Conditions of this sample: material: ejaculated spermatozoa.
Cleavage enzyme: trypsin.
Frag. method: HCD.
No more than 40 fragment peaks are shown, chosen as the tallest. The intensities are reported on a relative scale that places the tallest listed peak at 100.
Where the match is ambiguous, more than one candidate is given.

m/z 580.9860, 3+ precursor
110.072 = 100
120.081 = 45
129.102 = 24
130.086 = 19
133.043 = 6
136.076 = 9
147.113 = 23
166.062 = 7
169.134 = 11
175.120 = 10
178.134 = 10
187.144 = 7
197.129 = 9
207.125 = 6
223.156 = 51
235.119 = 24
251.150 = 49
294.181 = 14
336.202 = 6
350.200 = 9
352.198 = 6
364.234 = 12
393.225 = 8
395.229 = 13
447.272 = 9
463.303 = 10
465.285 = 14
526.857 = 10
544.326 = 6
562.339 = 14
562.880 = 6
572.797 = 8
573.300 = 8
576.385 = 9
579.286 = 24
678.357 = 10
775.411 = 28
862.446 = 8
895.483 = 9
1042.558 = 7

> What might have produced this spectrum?
HITLPHFTNTALTFK [very strong, 99%]

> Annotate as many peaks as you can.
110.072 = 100 [immonium H]
120.081 = 45 [immonium F]
129.102 = 24 [y1-H2O]
130.086 = 19 [y1-NH3]
133.043 = 6 [?]
136.076 = 9 [?]
147.113 = 23 [y1]
166.062 = 7 [?]
169.134 = 11 [?]
175.120 = 10 [?]
178.134 = 10 [?]
187.144 = 7 [?]
197.129 = 9 [?]
207.125 = 6 [internal-PH-CO]
223.156 = 51 [a2]
235.119 = 24 [internal-PH]
251.150 = 49 [b2]
294.181 = 14 [y2]
336.202 = 6 [?]
350.200 = 9 [b6 2+]
352.198 = 6 [b3]
364.234 = 12 [?]
393.225 = 8 [?]
395.229 = 13 [y3]
447.272 = 9 [b4-H2O]
463.303 = 10 [?]
465.285 = 14 [b4]
526.857 = 10 [?]
544.326 = 6 [b5-H2O]
562.339 = 14 [b5]
562.880 = 6 [?]
572.797 = 8 [b10-H2O 2+]
573.300 = 8 [b10-H2O 2+ isotope]
576.385 = 9 [?]
579.286 = 24 [?]
678.357 = 10 [?]
775.411 = 28 [?]
862.446 = 8 [?]
895.483 = 9 [y8]
1042.558 = 7 [y9]

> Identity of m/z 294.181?
m/z 294.181 is y2: the last 2 residues (FK), charge 1+.

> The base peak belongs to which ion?
At m/z 110.072 the ion is immonium H, which denotes the immonium ion of histidine.

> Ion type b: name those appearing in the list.
b2, b3, b4, b5 and b6.

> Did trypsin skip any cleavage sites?
Zero.